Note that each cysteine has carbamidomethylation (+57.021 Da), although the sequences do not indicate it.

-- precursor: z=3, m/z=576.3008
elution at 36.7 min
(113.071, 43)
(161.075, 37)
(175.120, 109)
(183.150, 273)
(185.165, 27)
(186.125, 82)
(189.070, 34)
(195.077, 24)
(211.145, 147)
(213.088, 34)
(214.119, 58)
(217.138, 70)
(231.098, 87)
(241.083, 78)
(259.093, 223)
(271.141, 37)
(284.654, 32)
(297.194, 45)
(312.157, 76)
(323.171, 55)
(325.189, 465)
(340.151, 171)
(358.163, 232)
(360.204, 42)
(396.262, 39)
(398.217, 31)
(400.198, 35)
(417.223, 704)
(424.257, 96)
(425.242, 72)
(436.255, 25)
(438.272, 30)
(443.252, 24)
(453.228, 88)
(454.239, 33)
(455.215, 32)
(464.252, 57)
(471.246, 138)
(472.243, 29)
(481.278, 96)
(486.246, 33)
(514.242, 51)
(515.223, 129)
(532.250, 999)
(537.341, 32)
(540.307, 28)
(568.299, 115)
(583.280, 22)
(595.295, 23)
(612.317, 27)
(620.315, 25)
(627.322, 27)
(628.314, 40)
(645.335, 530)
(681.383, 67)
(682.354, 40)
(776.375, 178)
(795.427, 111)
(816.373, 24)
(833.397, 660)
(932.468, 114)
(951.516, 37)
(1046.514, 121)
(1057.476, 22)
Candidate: EEVLPINVGMLN[Deamidated]GGQR
Certainty: near certain, 99%
Other contenders: none in contention
Modifications: deamidation on N12; Elemental formula: C73H123N21O25S; Monoisotopic mass: 1725.8720 Da; Error: +5.0 ppm; Explained intensity: 87%; Cleavages seen: 13 of 15; Source protein: Triacylglycerol hydrolase DDHD2 (DDHD2, O94830); Organism: Homo sapiens; Observed mass: 1725.881 Da
Marked peaks: int. GM-CO at 161.075, y1 at 175.120, int. LP-CO at 183.150, int. NV-CO at 186.125, int. GM at 189.070, int. LP at 211.145, int. NV at 214.119, a2 at 231.098, b2-H2O at 241.083, b2 at 259.093, int. NVG at 271.141, y6^2 at 323.171, int. PIN at 325.189, b3-H2O at 340.151, b3 at 358.163, y3 at 360.204, y4-NH3 at 400.198, y4 at 417.223, int. PINV at 424.257, int. LPIN at 438.272, a4 at 443.252, b4 at 471.246, int. PINVG at 481.278, y5-NH3 at 515.223, y5 at 532.250, a5 at 540.307, b5 at 568.299, int. PINVGM at 612.317, y12-NH3^2 at 620.315, y6-NH3 at 628.314, y6 at 645.335, b6 at 681.383, y7 at 776.375, b7 at 795.427, y8-NH3 at 816.373, y8 at 833.397, y9 at 932.468, b9 at 951.516, y10 at 1046.514

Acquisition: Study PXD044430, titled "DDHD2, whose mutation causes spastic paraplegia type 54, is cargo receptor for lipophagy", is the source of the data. The material is from Homo sapiens. 293T cells transfected with FLAG-DDHD2, treated 24 h with oleic acid, lysed in NP-40; anti-FLAG immunoprecipitation, FLAG peptide elution; LC-MS/MS on Orbitrap Fusion Lumos. The sample: strain: 293T; material: cell lysate; genotype: FLAG-DDHD2 overexpression; treatment: oleic acid; extract: anti-FLAG immunoprecipitation. The sample was digested using trypsin. Peptides were fragmented with HCD and the spectra were recorded on Orbitrap Fusion Lumos.